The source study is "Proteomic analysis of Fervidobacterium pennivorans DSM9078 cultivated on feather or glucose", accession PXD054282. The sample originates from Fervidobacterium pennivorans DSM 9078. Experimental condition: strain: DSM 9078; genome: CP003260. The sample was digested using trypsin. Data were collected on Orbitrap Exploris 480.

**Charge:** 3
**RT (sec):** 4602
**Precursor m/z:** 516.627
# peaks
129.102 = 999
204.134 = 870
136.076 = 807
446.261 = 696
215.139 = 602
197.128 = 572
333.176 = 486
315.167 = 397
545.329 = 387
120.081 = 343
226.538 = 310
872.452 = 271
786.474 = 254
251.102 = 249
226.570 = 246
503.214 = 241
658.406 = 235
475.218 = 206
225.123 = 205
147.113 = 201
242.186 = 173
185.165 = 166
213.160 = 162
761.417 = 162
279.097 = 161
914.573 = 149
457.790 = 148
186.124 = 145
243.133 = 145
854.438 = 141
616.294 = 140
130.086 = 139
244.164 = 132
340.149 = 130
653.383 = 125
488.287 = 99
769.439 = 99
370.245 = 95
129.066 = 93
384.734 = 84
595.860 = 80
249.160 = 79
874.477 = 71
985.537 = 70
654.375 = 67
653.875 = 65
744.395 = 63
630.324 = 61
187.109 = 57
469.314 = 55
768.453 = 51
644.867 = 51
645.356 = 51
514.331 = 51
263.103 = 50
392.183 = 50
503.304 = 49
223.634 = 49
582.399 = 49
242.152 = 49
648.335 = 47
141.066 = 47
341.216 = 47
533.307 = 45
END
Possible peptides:
1. ELDYLKQLVIEGK (0.99)
Modifications: none | Formula: C71H118N16O22 | Explained intensity: 76% | Bond coverage: 11 of 12 | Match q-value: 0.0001
Annotation:
- y(1)-H2O, 129.102
- y(1)-NH3, 130.086
- imm. Y, 136.076
- y(1), 147.113
- internal LV-CO, 185.165
- y(2)-H2O, 186.124
- y(2)-NH3, 187.109
- y(2), 204.134
- internal LV, 213.160
- a(2), 215.139
- y(4)(2+), 223.634
- b(2)-H2O, 225.123
- internal LK, 242.186
- b(2), 243.133
- internal DY-CO, 251.102
- internal DY, 279.097
- y(3)-H2O, 315.167
- y(3), 333.176
- b(3)-H2O, 340.149
- internal QLV, 341.216
- internal LKQ, 370.245
- y(7)-H2O(2+), 384.734
- internal LDY, 392.183
- y(4), 446.261
- y(8)(2+), 457.790
- internal KQLV, 469.314
- b(4)-H2O, 503.214
- y(9)(2+), 514.331
- internal YLKQ, 533.307
- y(5), 545.329
- y(10)(2+), 595.860
- b(5)-H2O, 616.294
- y(11)-NH3(2+), 644.867
- y(11)(2+), 653.383
- y(6), 658.406
- b(6)-H2O, 744.395
- y(7)-H2O, 768.453
- y(7)-NH3, 769.439
- y(7), 786.474
- b(7)-H2O, 872.452
- y(8), 914.573
- b(8)-H2O, 985.537